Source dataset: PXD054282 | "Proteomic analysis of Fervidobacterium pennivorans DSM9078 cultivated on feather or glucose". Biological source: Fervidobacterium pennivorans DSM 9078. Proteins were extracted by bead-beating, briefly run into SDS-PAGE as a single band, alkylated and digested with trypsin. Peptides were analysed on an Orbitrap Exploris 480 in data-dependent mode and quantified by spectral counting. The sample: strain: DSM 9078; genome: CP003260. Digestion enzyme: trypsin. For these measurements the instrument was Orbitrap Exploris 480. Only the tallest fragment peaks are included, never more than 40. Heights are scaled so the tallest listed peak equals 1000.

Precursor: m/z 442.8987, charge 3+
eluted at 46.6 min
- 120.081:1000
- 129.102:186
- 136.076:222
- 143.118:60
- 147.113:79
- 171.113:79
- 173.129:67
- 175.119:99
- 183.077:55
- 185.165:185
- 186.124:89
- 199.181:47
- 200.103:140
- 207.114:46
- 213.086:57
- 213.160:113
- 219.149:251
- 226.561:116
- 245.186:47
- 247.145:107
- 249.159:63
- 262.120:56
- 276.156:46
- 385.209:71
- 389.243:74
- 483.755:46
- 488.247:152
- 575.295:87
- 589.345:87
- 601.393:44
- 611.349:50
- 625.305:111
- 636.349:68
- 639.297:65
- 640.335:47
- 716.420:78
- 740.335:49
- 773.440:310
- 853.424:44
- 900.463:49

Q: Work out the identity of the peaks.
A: 175.119 y1 +R, 488.247 y4 +PSE, 625.305 y5 +H, 740.335 y6 +D, 853.424 y7 +L, 483.755 y8^2 +L, 262.120 b2 +FN, 120.081 imm F

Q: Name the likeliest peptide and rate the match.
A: FNVLLDHPSER (high, 99%)
Apparently also in the isolation window: LGDVLIEK (2+), giving 147.113 y1, 171.113 b2, 276.156 y2, 385.209 b4, 389.243 y3, 601.393 y5, 716.420 y6, 773.440 y7